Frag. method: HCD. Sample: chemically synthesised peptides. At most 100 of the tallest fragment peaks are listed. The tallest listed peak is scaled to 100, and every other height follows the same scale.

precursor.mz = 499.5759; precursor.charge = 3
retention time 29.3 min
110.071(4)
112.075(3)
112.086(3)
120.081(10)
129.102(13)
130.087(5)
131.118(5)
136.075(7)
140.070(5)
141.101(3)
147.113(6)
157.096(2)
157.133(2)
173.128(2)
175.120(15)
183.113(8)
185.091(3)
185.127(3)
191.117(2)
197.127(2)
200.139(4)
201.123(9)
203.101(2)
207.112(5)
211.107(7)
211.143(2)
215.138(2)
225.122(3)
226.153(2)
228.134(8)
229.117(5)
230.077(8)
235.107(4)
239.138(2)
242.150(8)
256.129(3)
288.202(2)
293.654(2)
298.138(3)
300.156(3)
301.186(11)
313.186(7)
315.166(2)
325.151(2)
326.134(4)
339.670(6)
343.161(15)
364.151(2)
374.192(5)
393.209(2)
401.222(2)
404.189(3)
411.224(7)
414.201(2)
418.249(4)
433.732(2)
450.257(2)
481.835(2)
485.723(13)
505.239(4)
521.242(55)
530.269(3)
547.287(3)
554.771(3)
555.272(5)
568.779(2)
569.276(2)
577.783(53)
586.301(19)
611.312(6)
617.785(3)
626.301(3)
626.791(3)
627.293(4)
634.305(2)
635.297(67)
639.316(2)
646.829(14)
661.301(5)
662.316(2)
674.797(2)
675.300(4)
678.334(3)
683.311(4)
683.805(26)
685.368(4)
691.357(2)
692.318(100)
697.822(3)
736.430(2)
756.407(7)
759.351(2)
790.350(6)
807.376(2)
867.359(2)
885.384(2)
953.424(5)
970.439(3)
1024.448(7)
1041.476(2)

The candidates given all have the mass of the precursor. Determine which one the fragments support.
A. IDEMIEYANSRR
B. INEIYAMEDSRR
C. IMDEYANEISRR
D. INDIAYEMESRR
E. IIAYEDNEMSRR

Choice D (INDIAYEMESRR). A count of matched b and y ions gives 4 for A, 6 for B, 5 for C, 15 for D and 5 for E.

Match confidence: firm
Fragment ions: 175.120 is y1; 418.249 is y3; 678.334 is y5; 339.670 is y5²⁺; 807.376 is y6; 404.189 is y6²⁺; 970.439 is y7; 485.723 is y7²⁺; 1041.476 is y8; 521.242 is y8²⁺; 577.783 is y9²⁺; 635.297 is y10²⁺; 692.318 is y11²⁺; 228.134 is b2; 343.161 is b3; 401.222 is y3-NH3; 530.269 is y4-NH3; 661.301 is y5-NH3; 790.350 is y6-NH3; 1024.448 is y8-NH3; 568.779 is y9-H2O²⁺; 683.311 is y11-H2O²⁺; 683.805 is y11-NH3²⁺; 211.107 is b2-NH3; 325.151 is b3-H2O; 326.134 is b3-NH3; 200.139 is a2; 315.166 is a3; 157.133 is int(IA-CO); 185.127 is int(IA); 201.123 is int(DI-CO); 207.112 is int(AY-CO); 229.117 is int(DI); 230.077 is int(ND); 235.107 is int(AY); 300.156 is int(DIA); 364.151 is int(AYE); 112.086 is Imm-R-NH3; 136.075 is Imm-Y; 569.276 is y9-H2O²⁺ iso1